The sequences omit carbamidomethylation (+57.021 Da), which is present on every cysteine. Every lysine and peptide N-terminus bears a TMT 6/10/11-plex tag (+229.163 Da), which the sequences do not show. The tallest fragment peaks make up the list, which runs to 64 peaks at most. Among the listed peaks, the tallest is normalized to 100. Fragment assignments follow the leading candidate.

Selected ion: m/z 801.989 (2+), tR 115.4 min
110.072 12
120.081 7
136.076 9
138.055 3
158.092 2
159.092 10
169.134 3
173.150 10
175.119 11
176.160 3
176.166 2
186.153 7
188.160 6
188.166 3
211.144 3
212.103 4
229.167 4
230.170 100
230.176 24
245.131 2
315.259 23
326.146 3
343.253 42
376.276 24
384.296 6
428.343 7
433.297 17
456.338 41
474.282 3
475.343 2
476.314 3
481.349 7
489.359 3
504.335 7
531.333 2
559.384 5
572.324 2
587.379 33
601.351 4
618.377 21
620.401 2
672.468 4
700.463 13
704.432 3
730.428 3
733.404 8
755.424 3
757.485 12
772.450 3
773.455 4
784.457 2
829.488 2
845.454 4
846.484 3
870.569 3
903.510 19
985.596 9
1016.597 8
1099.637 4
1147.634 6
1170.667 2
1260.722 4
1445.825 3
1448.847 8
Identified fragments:
376.276 y1
433.297 y2
504.335 y3
618.377 y4
733.404 y5
846.484 y6
903.510 y7
1016.597 y8
1147.634 y9
1260.722 y10
343.253 b1
456.338 b2
587.379 b3
700.463 b4
757.485 b5
870.569 b6
985.596 b7
1099.637 b8
1170.667 b9
601.351 y4-17
315.259 a1
428.343 a2
559.384 a3
672.468 a4
245.131 LM internal
230.170 cleaved tag
Rank 1: LLMLGLDNAGK
How sure: very high
Next best: none
Molecular formula: C66[13C]8H129N15[15N]2O19S
Monoisotopic mass: 1601.9580 Da
Protein match: ADP-ribosylation factor-like protein 2 (ARL2, P36404)

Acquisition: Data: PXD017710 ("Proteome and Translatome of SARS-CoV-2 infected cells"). Sample: Homo sapiens. The sample: run type: fraction series; material: cells; fraction: 7. enzyme=trypsin. Which instrument and fragmentation? Q Exactive HF and HCD.